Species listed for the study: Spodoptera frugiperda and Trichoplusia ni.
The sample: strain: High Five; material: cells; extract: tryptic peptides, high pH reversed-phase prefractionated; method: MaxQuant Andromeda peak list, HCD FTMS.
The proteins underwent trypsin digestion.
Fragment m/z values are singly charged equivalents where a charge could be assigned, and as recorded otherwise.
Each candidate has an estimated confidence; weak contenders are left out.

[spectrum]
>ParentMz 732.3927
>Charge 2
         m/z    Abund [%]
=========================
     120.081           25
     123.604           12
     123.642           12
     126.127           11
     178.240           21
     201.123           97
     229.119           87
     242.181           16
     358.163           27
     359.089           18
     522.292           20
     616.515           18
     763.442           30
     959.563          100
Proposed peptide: DLEFPVLQFDLK (prob. 90%)
Formula: C70H106N14O20
Calculated mass: 1462.7708 Da
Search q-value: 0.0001
From protein: Uncharacterized protein LOC113496868 (LOC113496868, A0A7E5VUM7)
Assigned peaks: 522.292 = y4 | 763.442 = y6 | 959.563 = y8 | 229.119 = b2 | 358.163 = b3 | 201.123 = a2 | 120.081 = imm. F